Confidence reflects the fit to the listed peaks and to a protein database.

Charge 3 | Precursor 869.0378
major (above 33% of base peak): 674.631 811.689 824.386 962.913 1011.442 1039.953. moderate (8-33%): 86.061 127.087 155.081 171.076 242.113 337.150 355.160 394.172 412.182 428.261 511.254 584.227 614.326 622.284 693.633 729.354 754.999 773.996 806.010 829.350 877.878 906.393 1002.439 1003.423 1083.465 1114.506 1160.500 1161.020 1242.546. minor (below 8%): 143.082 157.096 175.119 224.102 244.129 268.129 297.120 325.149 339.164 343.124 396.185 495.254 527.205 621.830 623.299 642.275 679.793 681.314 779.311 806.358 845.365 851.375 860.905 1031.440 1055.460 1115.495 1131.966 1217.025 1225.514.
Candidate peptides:
1. GDP(ox)GPSGPP(ox)GPP(ox)GEDGERGDDGEVGPR (0.75)
Precursor neutral mass: 2604.092 Da
Explained peaks: [(175.119, "y1"), (224.102, "int GPS-H2O"), (242.113, "int GPS"), (268.129, "int P(ox)GP"), (325.149, "int GPP(ox)G"), (339.164, "int PSGP"), (343.124, "b4"), (355.160, "int P(ox)GPS"), (412.182, "int P(ox)GPSG"), (428.261, "y4"), (527.205, "b6"), (584.227, "b7"), (614.326, "y6"), (622.284, "y12^2+"), (679.793, "y13^2+"), (729.354, "y7"), (811.689, "y25^3+"), (829.350, "y16^2+"), (877.878, "y17^2+"), (906.393, "y18^2+"), (962.913, "y19^2+"), (1002.439, "y20-H2O^2+"), (1011.442, "y20^2+"), (1031.440, "y21-NH3^2+"), (1039.953, "y21^2+"), (1083.465, "y22^2+"), (1160.500, "y24^2+"), (1217.025, "y25^2+")]

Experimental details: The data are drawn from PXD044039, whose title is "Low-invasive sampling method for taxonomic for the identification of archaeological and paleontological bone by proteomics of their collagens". Sample details: material: bone. Proteins were proteolysed with trypsin. Analysis was carried out on Q Exactive Plus.